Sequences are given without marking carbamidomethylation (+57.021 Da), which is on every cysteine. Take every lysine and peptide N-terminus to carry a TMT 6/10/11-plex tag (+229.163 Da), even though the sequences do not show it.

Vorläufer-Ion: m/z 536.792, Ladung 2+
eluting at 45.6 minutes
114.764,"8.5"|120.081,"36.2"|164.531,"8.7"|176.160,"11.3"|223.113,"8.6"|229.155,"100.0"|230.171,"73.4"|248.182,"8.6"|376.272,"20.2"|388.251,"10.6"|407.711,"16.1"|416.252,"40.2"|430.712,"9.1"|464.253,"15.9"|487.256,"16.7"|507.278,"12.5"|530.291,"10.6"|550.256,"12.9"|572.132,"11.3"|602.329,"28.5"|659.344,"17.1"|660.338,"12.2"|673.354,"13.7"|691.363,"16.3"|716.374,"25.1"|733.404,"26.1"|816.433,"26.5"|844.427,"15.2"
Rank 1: WWGGQPL (strong, 95%)
Modifications: only the fixed ones
Molecular formula: C50[13C]4H74N11[15N]O11
Calculated monoisotopic mass: 1071.5705 Da
Matched intensity: 55%
Cleavages seen: 5 of 6
Protein's organism: Homo sapiens
Neutral mass: 1071.569 Da
Specificity: one end was not made by the enzyme
Fragment assignments:
114.764,"8.5" [?]|120.081,"36.2" [?]|164.531,"8.7" [?]|176.160,"11.3" [?]|223.113,"8.6" [?]|229.155,"100.0" [y2]|230.171,"73.4" [tag ion]|248.182,"8.6" [?]|376.272,"20.2" [?]|388.251,"10.6" [a1]|407.711,"16.1" [?]|416.252,"40.2" [b1]|430.712,"9.1" [?]|464.253,"15.9" [?]|487.256,"16.7" [?]|507.278,"12.5" [?]|530.291,"10.6" [?]|550.256,"12.9" [?]|572.132,"11.3" [?]|602.329,"28.5" [b2]|659.344,"17.1" [b3]|660.338,"12.2" [?]|673.354,"13.7" [?]|691.363,"16.3" [?]|716.374,"25.1" [b4]|733.404,"26.1" [?]|816.433,"26.5" [a5]|844.427,"15.2" [b5]

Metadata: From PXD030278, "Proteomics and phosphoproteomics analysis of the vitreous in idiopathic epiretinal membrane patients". Organism: Homo sapiens. Sample details: material: vitreous humor. Enzymatic digestion was performed using trypsin. Fragment spectra were generated by HCD and measured on Orbitrap Exploris 480.